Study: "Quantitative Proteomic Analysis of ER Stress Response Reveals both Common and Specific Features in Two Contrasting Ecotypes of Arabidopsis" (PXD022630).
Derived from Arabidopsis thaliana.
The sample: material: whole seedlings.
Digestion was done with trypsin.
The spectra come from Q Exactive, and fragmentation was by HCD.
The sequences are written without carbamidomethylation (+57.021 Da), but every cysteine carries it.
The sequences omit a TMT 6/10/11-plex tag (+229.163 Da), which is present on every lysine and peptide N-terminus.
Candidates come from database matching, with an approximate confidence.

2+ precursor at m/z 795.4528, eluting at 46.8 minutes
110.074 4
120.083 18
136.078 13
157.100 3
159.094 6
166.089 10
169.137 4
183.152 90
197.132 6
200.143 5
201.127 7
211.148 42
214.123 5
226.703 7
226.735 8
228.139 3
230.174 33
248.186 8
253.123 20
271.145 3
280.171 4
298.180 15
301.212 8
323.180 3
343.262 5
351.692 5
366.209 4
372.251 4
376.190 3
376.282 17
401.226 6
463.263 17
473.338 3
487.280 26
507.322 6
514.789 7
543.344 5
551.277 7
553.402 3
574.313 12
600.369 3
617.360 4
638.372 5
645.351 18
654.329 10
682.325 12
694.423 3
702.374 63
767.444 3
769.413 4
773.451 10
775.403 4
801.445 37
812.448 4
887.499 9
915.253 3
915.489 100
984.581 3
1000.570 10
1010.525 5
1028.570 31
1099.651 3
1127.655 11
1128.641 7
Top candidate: AADSAGVNIVPISF (confidence 99%)
Modified residues: only the fixed ones; Molecular formula: C69[13C]4H117N16[15N]O22; Matched intensity: 79%; Bonds covered: 13 of 13; Precursor neutral mass: 1588.891 Da; Cleavage: one end was not made by the enzyme; Order not shown by the fragments: none
Peak assignments:
  166.089 y1
  253.123 y2
  366.209 y3
  463.263 y4
  301.212 b1
  372.251 b2
  487.280 b3
  574.313 b4
  645.351 b5
  702.374 b6
  801.445 b7
  915.489 b8
  1028.570 b9
  1127.655 b10
  617.360 a5
  773.451 a7
  887.499 a8
  1000.570 a9
  1099.651 a10
  157.100 int(GV)
  169.137 int(VP-CO)
  183.152 int(PI-CO)
  197.132 int(VP)
  200.143 int(NI-CO)
  201.127 int(IS)
  211.148 int(PI)
  214.123 int(VN)
  228.139 int(NI)
  271.145 int(GVN)
  280.171 int(PIS-H2O)
  298.180 int(PIS)
  120.083 immonium F
  230.174 whole tag
  1128.641 b10 isotope